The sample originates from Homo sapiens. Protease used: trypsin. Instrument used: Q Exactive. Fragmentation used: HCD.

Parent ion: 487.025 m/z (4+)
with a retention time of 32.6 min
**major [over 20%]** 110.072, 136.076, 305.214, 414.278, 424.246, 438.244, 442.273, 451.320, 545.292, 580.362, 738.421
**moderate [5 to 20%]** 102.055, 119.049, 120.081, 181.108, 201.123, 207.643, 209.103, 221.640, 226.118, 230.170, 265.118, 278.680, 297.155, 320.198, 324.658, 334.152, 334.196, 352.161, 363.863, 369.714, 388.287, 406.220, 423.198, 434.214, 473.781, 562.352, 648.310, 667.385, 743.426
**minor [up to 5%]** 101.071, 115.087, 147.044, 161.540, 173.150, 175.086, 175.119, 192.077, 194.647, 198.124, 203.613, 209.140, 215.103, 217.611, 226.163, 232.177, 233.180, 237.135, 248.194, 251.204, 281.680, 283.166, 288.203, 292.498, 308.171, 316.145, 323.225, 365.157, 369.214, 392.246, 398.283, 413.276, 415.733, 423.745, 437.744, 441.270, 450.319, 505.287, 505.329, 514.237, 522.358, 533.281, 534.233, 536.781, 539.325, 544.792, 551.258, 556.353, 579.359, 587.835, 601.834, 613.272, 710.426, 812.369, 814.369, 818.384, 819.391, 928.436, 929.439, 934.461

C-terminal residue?
Lysine (K)

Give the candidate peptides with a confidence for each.
  (+304.21)-HPQAHVDIYEK(+304.21) | 99%

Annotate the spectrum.
- immonium Q, 101.071
- immonium E, 102.055
- immonium H, 110.072
- immonium Y, 136.076
- internal-AH-CO, 181.108
- internal-PQ-CO, 198.124
- internal-AH, 209.103
- internal-HV-CO, 209.140
- internal-VD, 215.103
- b1(2+), 221.640
- internal-PQ, 226.118
- y1(2+), 226.163
- internal-HV, 237.135
- y2-H2O(2+), 281.680
- b5(3+), 292.498
- internal-PQA, 297.155
- tag ion, 305.214
- internal-AHV, 308.171
- b3(2+), 334.196
- internal-HVD, 352.161
- b7(3+), 363.863
- b4(2+), 369.714
- a1, 414.278
- internal-AHVD, 423.198
- internal-PQAH, 434.214
- b5(2+), 438.244
- b1, 442.273
- y1, 451.320
- internal-PQAHV, 533.281
- b7-NH3(2+), 536.781
- b2, 539.325
- b7(2+), 545.292
- y2-H2O, 562.352
- y2, 580.362
- b8(2+), 601.834
- internal-PQAHVD, 648.310
- b3, 667.385
- a4, 710.426
- b4, 738.421
- y3, 743.426

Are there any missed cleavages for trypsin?
No.

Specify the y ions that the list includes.
y1, y2 and y3.

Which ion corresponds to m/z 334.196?
m/z 334.196 = b3(2+); the first 3 residues (HPQ), charge 2+.